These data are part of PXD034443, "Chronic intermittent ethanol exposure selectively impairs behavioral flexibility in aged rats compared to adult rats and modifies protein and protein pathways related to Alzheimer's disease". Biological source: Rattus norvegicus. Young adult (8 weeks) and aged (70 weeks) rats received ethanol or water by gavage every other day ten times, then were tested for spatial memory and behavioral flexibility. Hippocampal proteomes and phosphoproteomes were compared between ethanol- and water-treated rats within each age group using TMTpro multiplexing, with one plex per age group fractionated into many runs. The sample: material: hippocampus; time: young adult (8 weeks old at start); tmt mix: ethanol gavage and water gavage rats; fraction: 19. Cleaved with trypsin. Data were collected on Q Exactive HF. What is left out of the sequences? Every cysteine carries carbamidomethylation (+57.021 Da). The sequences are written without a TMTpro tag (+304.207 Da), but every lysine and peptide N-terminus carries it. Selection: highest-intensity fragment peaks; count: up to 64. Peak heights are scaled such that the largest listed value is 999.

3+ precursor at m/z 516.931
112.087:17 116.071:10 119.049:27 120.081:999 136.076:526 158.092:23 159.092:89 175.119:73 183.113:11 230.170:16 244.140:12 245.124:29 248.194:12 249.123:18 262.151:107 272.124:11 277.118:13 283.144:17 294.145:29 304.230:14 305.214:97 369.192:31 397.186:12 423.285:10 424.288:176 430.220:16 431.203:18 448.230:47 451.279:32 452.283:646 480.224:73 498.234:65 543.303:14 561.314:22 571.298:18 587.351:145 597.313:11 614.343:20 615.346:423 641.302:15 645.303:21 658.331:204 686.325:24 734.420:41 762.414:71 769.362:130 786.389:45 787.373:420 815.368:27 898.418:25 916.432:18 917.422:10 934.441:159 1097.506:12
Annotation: 175.119 [y1 +R], 262.151 [y2 +S], 448.230 [y3 +W], 561.314 [y4 +L], 658.331 [y5 +N(-17.03)], 787.373 [y6 +E], 934.441 [y7 +F], 1097.506 [y8 +Y], 452.283 [b1 +F], 615.346 [b2 +Y], 762.414 [b3 +F], 158.092 [y1-NH3], 244.140 [y2-H2O], 245.124 [y2-NH3], 430.220 [y3-H2O], 431.203 [y3-NH3], 543.303 [y4-H2O], 641.302 [y5-NH3], 769.362 [y6-H2O], 916.432 [y7-H2O], 917.422 [y7-NH3], 424.288 [a1], 587.351 [a2], 734.420 [a3], 249.123 [internal FE-CO], 277.118 [internal FE], 397.186 [internal N(-17.03)LW], 112.087 [R-NH3 immonium], 120.081 [F immonium], 136.076 [Y immonium], 159.092 [W immonium], 305.214 [tag ion]
Likeliest peptide: FYFEN(-17.03)LWSR (0.75)
Observed mass: 1547.771 Da